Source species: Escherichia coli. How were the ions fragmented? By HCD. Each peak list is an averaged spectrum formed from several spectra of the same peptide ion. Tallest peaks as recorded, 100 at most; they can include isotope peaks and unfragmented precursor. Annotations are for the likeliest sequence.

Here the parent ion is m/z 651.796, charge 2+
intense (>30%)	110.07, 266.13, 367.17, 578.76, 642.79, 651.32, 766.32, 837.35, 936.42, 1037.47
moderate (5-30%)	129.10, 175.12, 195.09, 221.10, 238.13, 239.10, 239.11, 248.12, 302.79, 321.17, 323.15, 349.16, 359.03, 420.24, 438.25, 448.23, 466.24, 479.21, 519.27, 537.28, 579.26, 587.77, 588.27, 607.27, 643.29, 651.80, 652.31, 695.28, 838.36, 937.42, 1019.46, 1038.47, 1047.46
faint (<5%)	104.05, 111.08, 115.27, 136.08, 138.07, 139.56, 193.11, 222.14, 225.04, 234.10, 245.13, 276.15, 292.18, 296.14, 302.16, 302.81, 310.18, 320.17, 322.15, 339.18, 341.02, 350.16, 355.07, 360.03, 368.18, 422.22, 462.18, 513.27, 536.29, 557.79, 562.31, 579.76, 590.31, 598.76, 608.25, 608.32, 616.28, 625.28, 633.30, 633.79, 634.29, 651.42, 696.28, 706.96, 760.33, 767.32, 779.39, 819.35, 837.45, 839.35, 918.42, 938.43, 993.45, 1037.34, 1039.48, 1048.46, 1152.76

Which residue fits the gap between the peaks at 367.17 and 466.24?
Gap of 99.07 observed, consistent with residue mass 99.07 for valine (V).

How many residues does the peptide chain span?
Peptide length = 13 residues.

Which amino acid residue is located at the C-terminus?
It is arginine (R).

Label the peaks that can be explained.
175.12	y1
479.21	y4
608.25	y5
695.28	y6
766.32	y7
837.35	y8
936.42	y9
1037.47	y10
587.77	y11++
616.28	y12++
266.13	b3
367.17	b4
466.24	b5
537.28	b6
608.32	b7
245.13	y2-NH3
462.18	y4-NH3
819.35	y8-H2O
1019.46	y10-H2O
578.76	y11-H2O++
607.27	y12-H2O++
248.12	b3-H2O
349.16	b4-H2O
448.23	b5-H2O
519.27	b6-H2O
590.31	b7-H2O
238.13	a3
339.18	a4
438.25	a5
642.79	p-H2O++
651.80	p++
195.09	int. GH
221.10	int. HT-H2O
239.11	int. HT
296.14	int. GHT
110.07	H immonium
111.08	H immonium isotope
350.16	b4-H2O isotope
368.18	b4 isotope
579.26	y11-H2O++ isotope
579.76	y11-H2O++ 2nd isotope
588.27	y11++ isotope
643.29	p-H2O++ isotope
652.31	p++ isotope
696.28	y6 isotope
767.32	y7 isotope
838.36	y8 isotope
839.35	y8 2nd isotope
937.42	y9 isotope
938.43	y9 2nd isotope
1038.47	y10 isotope
1039.48	y10 2nd isotope

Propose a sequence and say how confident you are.
- AGHTVAASEGC[Carbamidomethyl]SR (99%)

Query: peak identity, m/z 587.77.
The identity of the m/z 587.77 peak is y11++: the last 11 residues (HTVAASEGCSR), charge 2+.

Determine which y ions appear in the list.
y1, y4, y5, y6, y7, y8, y9, y10, y11 and y12.